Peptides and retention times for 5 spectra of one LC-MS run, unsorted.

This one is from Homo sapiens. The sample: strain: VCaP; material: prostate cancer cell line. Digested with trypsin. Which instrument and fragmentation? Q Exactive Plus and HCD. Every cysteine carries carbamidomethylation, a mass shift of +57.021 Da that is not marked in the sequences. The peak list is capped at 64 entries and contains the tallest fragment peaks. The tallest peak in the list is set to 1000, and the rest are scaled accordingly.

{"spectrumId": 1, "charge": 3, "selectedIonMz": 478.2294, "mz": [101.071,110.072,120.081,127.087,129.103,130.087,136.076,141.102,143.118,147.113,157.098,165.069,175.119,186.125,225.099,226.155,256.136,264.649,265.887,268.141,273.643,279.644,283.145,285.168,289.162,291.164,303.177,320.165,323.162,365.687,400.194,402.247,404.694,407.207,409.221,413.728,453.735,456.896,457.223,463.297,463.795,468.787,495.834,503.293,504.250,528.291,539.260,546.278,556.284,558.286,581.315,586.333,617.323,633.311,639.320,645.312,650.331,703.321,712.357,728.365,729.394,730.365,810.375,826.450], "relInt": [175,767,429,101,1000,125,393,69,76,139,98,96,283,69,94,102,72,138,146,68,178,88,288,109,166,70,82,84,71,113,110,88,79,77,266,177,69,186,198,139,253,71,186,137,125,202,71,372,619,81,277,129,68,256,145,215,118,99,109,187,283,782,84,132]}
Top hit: QRN[Deamidated]GVM[Oxidation]PSHFSR (98%)
Assignments: int GV-CO 129.103; y6 730.365; immonium H 110.072; b5 556.284; immonium F 120.081; y4 546.278; y1 175.119; y3 409.221; y5 633.311; a5 528.291; parent-CH4SO(3+) 456.896; y4(2+) 273.643; a1 101.071; b6-CH4SO 639.320; y6(2+) 365.687; b3 400.194; b2 285.168; y6-H2O 712.357; b6 703.321; int GV 157.098; int SH 225.099; b5-NH3 539.260; b2-NH3 268.141
Retention time: 22.3 min

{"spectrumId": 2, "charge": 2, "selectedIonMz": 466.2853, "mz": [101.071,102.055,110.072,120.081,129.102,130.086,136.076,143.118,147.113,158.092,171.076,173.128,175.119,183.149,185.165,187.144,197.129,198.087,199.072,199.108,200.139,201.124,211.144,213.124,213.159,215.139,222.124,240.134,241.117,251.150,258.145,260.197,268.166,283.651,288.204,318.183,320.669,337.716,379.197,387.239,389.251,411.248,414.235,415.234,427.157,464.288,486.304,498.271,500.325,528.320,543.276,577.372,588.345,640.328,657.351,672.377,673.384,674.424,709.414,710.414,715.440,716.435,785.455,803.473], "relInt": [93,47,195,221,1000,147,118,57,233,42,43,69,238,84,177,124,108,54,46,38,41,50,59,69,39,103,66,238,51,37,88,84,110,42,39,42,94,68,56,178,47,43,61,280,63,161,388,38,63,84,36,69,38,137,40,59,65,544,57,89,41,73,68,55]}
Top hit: KEPLGFIK (99%)
Assignments: y1-H2O 129.102; y6 674.424; int PLGF 415.234; b2-H2O 240.134; y1 147.113; immonium F 120.081; y4 464.288; y1-NH3 130.086; int PLG 268.166; b2 258.145; int PLGFI 528.320; y2 260.197; y5 577.372; y6(2+) 337.716; b7 785.455; b6 672.377; y7 803.473; b2-NH3 241.117; immonium E 102.055; int LGF 318.183
Retention time: 46.6 min

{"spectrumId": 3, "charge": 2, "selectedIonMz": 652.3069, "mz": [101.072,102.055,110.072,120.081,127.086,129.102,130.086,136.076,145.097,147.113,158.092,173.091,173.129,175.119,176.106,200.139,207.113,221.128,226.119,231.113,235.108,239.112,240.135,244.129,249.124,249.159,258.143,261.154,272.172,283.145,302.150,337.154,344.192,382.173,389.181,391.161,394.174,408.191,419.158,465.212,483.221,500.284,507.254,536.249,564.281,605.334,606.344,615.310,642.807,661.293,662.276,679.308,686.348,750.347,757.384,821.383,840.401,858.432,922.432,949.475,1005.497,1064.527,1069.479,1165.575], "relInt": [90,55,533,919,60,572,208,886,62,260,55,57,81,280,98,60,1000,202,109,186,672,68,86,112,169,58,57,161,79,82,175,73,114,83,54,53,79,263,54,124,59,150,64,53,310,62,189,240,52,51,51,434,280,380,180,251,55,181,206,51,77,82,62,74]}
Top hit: AYFTAAN[Deamidated]GVM[Oxidation]NK (99%)
Assignments: a2 207.113; immonium F 120.081; immonium Y 136.076; b2 235.108; y1-H2O 129.102; y6 679.308; y7 750.347; y5 564.281; y7-CH4SO 686.348; y3 408.191; y1 147.113; y8 821.383; y6-CH4SO 615.310; y1-NH3 130.086; y9 922.432; int FT-CO 221.128; int FT-H2O 231.113; y9-CH4SO 858.432; y8-CH4SO 757.384; int FT 249.124; y2 261.154; y5-CH4SO 500.284; b4-H2O 465.212; y3-CH4SO 344.192; y2-NH3 244.129; b3 382.173; y10-CH4SO 1005.497; y4 507.254; int TA-CO 145.097; b4 483.221; int TA 173.091; int N[Deamidated]GVM[Oxidation] 419.158; b5-H2O 536.249; y3-NH3 391.161; y6-NH3 662.276
Retention time: 40.7 min

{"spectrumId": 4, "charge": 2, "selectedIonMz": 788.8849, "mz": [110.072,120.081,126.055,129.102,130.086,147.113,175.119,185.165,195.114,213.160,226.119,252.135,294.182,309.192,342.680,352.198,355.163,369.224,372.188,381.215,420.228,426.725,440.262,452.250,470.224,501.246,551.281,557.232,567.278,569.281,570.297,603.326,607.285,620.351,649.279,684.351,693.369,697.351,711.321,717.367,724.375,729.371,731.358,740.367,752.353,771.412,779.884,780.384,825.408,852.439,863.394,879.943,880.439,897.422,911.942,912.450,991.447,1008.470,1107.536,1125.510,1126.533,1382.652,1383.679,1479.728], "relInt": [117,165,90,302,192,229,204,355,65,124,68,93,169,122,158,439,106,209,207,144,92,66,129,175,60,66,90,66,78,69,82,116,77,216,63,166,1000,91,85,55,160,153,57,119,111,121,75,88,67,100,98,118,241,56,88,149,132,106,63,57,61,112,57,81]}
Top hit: PPSSTVQQGQDASFK (99%)
Assignments: y1-H2O 129.102; y1 147.113; y1-NH3 130.086; y4 452.250; y2 294.182; immonium F 120.081; y3 381.215; y9-NH3 991.447; y14(2+) 740.367; y13 1382.652; y7 752.353; y9 1008.470; y8-NH3 863.394; b7 697.351; b6-H2O 551.281; parent-NH3(2+) 780.384; y14 1479.728; y5 567.278; parent-H2O(2+) 779.884; b8 825.408; b2 195.114; y10 1107.536; b5 470.224; b11 1125.510; y14-H2O(2+) 731.358
Retention time: 32.3 min

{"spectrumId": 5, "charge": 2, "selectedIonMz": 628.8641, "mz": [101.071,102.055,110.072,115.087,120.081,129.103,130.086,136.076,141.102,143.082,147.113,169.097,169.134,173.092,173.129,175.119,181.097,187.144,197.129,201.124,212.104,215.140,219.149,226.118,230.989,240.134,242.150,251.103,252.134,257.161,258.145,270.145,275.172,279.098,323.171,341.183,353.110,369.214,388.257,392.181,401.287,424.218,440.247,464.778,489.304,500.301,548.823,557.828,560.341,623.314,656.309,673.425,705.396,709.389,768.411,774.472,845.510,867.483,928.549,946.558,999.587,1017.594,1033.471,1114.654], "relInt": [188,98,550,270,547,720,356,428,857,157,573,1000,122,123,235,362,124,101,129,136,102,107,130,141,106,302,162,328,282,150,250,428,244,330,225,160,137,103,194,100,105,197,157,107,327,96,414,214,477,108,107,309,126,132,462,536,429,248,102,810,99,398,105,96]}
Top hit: AAPATATIATLQK (99%)
Assignments: int AP 169.097; int AP-CO 141.102; y9 946.558; y1-H2O 129.103; y1 147.113; y7 774.472; y5 560.341; y8 845.510; int PAT 270.145; y11-H2O(2+) 548.823; y10 1017.594; y1-NH3 130.086; y4 489.304; y6 673.425; b3 240.134; int PAT-H2O 252.134; a2 115.087; y2-NH3 258.145; y2 275.172; y11(2+) 557.828; y3 388.257; immonium Q 101.071; int LQ 242.150; int APAT 341.183; b2 143.082; y2-H2O 257.161; int TI-H2O 197.129; int AT 173.092; y9-H2O(2+) 464.778; int TI 215.140; y9-H2O 928.549; int TI-CO 187.144; y10-H2O 999.587; y11 1114.654; y10-H2O(2+) 500.301
Retention time: 47.4 min